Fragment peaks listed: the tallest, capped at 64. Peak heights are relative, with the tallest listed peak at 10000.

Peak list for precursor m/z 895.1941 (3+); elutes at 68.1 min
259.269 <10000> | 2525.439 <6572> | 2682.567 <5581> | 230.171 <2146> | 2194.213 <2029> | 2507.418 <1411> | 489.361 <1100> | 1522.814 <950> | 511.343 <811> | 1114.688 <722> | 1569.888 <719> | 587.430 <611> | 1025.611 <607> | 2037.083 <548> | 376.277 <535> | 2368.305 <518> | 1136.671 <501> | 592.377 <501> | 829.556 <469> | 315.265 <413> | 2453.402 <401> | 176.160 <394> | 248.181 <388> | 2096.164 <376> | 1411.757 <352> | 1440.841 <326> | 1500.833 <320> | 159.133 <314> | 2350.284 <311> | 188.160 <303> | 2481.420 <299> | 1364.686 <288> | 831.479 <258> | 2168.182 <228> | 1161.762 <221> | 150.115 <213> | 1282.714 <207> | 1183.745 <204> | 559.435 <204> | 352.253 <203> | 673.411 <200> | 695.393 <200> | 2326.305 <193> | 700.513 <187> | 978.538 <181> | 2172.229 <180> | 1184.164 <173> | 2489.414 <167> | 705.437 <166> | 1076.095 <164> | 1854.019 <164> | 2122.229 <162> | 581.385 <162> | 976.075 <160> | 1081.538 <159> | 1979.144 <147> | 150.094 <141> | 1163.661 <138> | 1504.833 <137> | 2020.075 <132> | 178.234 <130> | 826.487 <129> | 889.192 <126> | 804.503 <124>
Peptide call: unassigned

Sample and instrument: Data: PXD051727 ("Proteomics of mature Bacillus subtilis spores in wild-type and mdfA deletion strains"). Sample source (organism): Bacillus subtilis PY79. Recorded for this sample: strain: PY79; material: mature spores; extract: high pH reversed-phase peptide fraction; fraction: 4. Protein cleavage by trypsin. Which instrument? Orbitrap Fusion.